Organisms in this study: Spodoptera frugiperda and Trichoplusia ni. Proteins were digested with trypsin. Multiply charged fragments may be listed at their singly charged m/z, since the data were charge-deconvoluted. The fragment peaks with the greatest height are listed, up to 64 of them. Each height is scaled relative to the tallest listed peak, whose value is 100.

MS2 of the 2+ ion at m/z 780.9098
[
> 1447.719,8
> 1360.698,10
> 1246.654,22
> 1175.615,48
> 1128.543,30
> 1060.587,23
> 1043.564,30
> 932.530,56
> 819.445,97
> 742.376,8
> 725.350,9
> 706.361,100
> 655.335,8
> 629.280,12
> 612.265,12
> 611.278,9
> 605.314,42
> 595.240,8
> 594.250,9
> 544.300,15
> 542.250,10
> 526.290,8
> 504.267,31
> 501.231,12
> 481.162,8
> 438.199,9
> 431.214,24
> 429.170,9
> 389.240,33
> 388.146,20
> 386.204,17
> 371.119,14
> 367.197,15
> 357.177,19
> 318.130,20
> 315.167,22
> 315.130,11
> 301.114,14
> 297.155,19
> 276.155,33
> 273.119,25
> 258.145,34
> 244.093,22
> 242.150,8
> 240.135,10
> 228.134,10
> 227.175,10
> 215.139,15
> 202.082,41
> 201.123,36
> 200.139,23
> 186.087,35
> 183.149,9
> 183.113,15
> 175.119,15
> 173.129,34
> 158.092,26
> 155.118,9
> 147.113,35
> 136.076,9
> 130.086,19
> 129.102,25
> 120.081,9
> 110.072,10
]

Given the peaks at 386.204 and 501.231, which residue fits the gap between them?
The residue mass of aspartate (D) is 115.027, which matches the gap of 115.027.

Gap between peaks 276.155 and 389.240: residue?
Gap of 113.085 observed, consistent with residue mass 113.084 for leucine or isoleucine (L/I).

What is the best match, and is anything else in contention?
ISNADQLLTTDIEK
How sure: high, 99%

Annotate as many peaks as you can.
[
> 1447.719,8 [y13]
> 1360.698,10 [y12]
> 1246.654,22 [y11]
> 1175.615,48 [y10]
> 1128.543,30 [?]
> 1060.587,23 [y9]
> 1043.564,30 [y9-NH3]
> 932.530,56 [y8]
> 819.445,97 [y7]
> 742.376,8 [b7]
> 725.350,9 [b7-NH3]
> 706.361,100 [y6]
> 655.335,8 [?]
> 629.280,12 [?]
> 612.265,12 [b6-NH3]
> 611.278,9 [b6-H2O]
> 605.314,42 [y5]
> 595.240,8 [?]
> 594.250,9 [?]
> 544.300,15 [?]
> 542.250,10 [?]
> 526.290,8 [?]
> 504.267,31 [y4]
> 501.231,12 [b5]
> 481.162,8 [?]
> 438.199,9 [?]
> 431.214,24 [internal LTTD]
> 429.170,9 [internal NADQ]
> 389.240,33 [y3]
> 388.146,20 [internal SNAD]
> 386.204,17 [b4]
> 371.119,14 [?]
> 367.197,15 [?]
> 357.177,19 [internal DQL]
> 318.130,20 [internal TTD]
> 315.167,22 [b3]
> 315.130,11 [internal ADQ]
> 301.114,14 [internal NAD]
> 297.155,19 [b3-H2O]
> 276.155,33 [y2]
> 273.119,25 [internal SNA]
> 258.145,34 [y2-H2O]
> 244.093,22 [internal DQ]
> 242.150,8 [internal QL]
> 240.135,10 [?]
> 228.134,10 [?]
> 227.175,10 [internal LL]
> 215.139,15 [internal LT]
> 202.082,41 [internal SN]
> 201.123,36 [b2]
> 200.139,23 [?]
> 186.087,35 [internal NA]
> 183.149,9 [?]
> 183.113,15 [b2-H2O]
> 175.119,15 [?]
> 173.129,34 [a2]
> 158.092,26 [internal NA-CO]
> 155.118,9 [?]
> 147.113,35 [y1]
> 136.076,9 [?]
> 130.086,19 [y1-NH3]
> 129.102,25 [y1-H2O]
> 120.081,9 [?]
> 110.072,10 [?]
]

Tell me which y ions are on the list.
y1, y2, y3, y4, y5, y6, y7, y8, y9, y10, y11, y12 and y13.